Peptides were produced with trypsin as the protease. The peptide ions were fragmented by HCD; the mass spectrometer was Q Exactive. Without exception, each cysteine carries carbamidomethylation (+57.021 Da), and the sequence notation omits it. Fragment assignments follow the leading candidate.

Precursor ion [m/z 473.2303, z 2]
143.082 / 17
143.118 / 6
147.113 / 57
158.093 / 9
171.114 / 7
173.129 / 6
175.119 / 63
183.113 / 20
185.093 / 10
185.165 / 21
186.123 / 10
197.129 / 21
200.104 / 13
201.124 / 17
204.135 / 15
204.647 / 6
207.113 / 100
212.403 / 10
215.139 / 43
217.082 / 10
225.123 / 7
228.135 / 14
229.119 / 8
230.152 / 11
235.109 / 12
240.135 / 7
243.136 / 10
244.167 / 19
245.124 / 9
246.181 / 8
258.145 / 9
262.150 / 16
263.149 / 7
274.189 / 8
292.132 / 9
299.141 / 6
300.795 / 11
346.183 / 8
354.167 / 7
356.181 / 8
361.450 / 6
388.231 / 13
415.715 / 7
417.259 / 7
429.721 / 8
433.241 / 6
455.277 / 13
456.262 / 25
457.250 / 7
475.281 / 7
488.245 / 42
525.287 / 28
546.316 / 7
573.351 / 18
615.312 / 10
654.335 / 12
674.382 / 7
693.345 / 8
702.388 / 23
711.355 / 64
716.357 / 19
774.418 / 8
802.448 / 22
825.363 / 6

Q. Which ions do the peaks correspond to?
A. y1 at 175.119; y2 at 274.189; y3 at 388.231; y4 at 525.287; y4 2+ at 263.149; y5 at 654.335; y6 at 711.355; y6 2+ at 356.181; y7 2+ at 429.721; b2 at 235.109; b3 at 292.132; y1-NH3 at 158.093; y6-H2O at 693.345; a2 at 207.113

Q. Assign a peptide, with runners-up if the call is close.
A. SFGEHNVR, 0.99
Probably co-isolated: AAGAQIQGTK/2 at m/z 472.76, with b2 at 143.082; y1 at 147.113; b3 at 200.104; y4 at 433.241; y6 at 674.382; y8 at 802.448